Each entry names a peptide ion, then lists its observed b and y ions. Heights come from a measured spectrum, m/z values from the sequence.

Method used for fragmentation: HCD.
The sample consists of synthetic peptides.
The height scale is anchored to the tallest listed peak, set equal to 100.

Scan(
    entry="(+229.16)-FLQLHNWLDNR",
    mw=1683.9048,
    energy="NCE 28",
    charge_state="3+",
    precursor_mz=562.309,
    ions=[(175.119, 7, "y1"), (289.162, 100, "y2"), (377.239, 3, "b1"), (404.189, 8, "y3"), (434.766, 41, "b5++"), (477.731, 20, "y7++"), (490.323, 9, "b2"), (491.787, 59, "b6++"), (517.273, 20, "y4"), (534.273, 1, "y8++"), (584.827, 21, "b7++"), (618.381, 36, "b3"), (641.369, 5, "b8++"), (698.882, 89, "b9++"), (703.352, 29, "y5"), (731.465, 46, "b4"), (755.904, 3, "b10++"), (817.395, 51, "y6"), (868.524, 7, "b5"), (954.454, 9, "y7"), (1067.538, 1, "y8")]
)

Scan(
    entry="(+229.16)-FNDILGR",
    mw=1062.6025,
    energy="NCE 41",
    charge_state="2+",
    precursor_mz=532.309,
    ions=[(175.119, 32, "y1"), (232.140, 9, "y2"), (345.224, 7, "y3"), (377.239, 9, "b1"), (458.309, 45, "y4"), (491.282, 11, "b2"), (573.336, 7, "y5"), (606.308, 100, "b3"), (687.378, 8, "y6"), (719.393, 20, "b4"), (832.477, 5, "b5")]
)

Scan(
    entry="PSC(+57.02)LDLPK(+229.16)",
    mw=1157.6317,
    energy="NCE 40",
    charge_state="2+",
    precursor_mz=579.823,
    ions=[(185.092, 8, "b2"), (345.123, 11, "b3"), (376.276, 27, "y1"), (458.207, 2, "b4"), (473.328, 100, "y2"), (573.234, 6, "b5"), (586.413, 18, "y3"), (701.440, 14, "y4"), (814.524, 5, "y5"), (974.554, 2, "y6"), (1061.586, 2, "y7")]
)